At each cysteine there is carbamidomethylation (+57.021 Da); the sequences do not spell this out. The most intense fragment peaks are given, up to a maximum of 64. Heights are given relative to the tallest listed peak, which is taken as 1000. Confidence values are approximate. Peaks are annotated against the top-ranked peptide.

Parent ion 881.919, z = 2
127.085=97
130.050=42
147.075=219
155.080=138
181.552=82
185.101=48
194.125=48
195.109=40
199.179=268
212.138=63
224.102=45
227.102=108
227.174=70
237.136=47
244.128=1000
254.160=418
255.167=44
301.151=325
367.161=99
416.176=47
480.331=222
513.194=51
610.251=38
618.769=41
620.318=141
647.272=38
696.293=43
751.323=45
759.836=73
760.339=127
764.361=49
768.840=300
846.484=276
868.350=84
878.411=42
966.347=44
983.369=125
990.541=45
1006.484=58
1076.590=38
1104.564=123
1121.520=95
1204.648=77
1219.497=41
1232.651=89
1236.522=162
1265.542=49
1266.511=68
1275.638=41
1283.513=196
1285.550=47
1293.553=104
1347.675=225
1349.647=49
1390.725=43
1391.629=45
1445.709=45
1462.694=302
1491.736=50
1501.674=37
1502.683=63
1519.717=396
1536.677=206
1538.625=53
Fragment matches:
147.075 → y1 +Q
244.128 → y2 +P
301.151 → y3 +G
416.176 → y4 +D
1283.513 → y13
1536.677 → y15 +PR
768.840 → y15²⁺
227.174 → b2 +LL
480.331 → b4 +PR
846.484 → b8
990.541 → b10 +SG
1104.564 → b11 +N
1232.651 → b12 +Q
1347.675 → b13 +D
1462.694 → b14 +D
1519.717 → b15 +G
130.050 → y1-NH3
227.102 → y2-NH3
513.194 → y5-H2O
1266.511 → y13-NH3
759.836 → y15-H2O²⁺
1501.674 → b15-H2O
1502.683 → b15-NH3
199.179 → a2
1076.590 → a11
1204.648 → a12
127.085 → int PG-CO
155.080 → int PG
254.160 → int PR
367.161 → int PPGD
620.318 → int PRPPGD
760.339 → y15-H2O²⁺ M+1
Plausible peptides:
1. LLPRPPGDSGNQDDGPQ | 99%
Mods: none
Molecular formula: C73H115N23O28
Calculated mass: 1761.8282 Da
Bonds covered: 10 of 16
Taxon: Homo sapiens
Precursor neutral mass: 1761.823 Da
Stretches of unproven order: P3-R4, P5-D8, S9-G10

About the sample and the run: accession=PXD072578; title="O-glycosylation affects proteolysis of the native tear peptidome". The sample comes from Homo sapiens. The sample: material: tear fluid; extract: endogenous peptides (10 kDa filtrate). Which protease was used? None; the peptides were measured undigested. The peptide ions were fragmented by HCD; the mass spectrometer was Orbitrap Eclipse.